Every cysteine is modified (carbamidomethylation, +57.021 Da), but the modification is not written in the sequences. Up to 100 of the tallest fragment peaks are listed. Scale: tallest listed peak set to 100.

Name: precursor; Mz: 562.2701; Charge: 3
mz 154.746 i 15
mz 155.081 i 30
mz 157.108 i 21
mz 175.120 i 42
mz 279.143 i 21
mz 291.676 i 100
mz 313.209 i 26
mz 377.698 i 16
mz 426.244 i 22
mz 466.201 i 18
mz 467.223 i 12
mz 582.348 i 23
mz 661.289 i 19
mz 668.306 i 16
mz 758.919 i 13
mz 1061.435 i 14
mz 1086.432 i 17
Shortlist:
#1 RREDQMDGDGPRPR (prob. 90%)
PTMs: none | Molecular formula: C65H109N27O24S | Monoisotopic mass: 1683.7859 Da | Backbone bonds with an ion: 5 of 13 | Taxon: Homo sapiens | Precursor neutral mass: 1683.788 Da | Residues whose order the peaks leave open: E3-D4, Q5-D7, G8-D9, G10-P13
Marked peaks: {"155.081": "int. GP", "157.108": "b2++", "175.120": "y1", "279.143": "b4++", "291.676": "y5++", "313.209": "b2", "377.698": "y7++", "466.201": "b7++", "582.348": "y5", "668.306": "b5-NH3", "1086.432": "b9-NH3"}

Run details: Species sampled: Homo sapiens. Sample conditions: material: primary meningeal cells; extract: tryptic digest, total proteome. The peptides result from digestion with trypsin. The instrument used was Q Exactive HF.